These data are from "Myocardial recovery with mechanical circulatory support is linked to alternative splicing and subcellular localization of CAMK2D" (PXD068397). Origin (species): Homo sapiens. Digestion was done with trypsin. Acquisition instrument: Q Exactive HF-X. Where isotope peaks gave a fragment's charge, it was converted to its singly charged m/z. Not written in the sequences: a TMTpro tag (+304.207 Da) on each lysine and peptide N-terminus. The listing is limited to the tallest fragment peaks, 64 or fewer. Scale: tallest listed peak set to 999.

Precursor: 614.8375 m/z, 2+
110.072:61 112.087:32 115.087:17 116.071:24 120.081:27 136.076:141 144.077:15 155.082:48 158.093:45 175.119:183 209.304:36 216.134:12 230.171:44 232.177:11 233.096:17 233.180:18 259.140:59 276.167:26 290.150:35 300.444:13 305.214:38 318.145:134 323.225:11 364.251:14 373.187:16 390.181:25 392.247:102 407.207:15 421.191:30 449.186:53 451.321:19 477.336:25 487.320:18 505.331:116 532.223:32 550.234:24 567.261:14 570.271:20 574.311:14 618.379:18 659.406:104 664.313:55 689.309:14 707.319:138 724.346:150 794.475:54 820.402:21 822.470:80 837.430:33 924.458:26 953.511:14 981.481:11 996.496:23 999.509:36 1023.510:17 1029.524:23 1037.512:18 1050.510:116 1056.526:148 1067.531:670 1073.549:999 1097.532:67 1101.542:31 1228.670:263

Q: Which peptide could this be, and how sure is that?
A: SLPGYMTR
ID confidence: very strong, 99%
Also possible: none found

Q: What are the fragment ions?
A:
m/z 175.119: y1
m/z 276.167: y2
m/z 407.207: y3
m/z 570.271: y4
m/z 724.346: y6
m/z 837.430: y7
m/z 392.247: b1
m/z 505.331: b2
m/z 659.406: b4
m/z 822.470: b5
m/z 953.511: b6
m/z 158.093: y1-NH3
m/z 259.140: y2-NH3
m/z 390.181: y3-NH3
m/z 707.319: y6-NH3
m/z 820.402: y7-NH3
m/z 487.320: b2-H2O
m/z 364.251: a1
m/z 477.336: a2
m/z 794.475: a5
m/z 1228.670: prec
m/z 318.145: internal PGY
m/z 449.186: internal PGYM
m/z 550.234: internal PGYMT
m/z 112.087: imm(R-NH3)
m/z 136.076: imm(Y)
m/z 305.214: cleaved tag

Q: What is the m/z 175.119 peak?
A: The peak at m/z 175.119 is assigned to y1, which represents the last residue (R), charge 1+.

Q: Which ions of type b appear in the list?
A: b1, b2, b4, b5 and b6.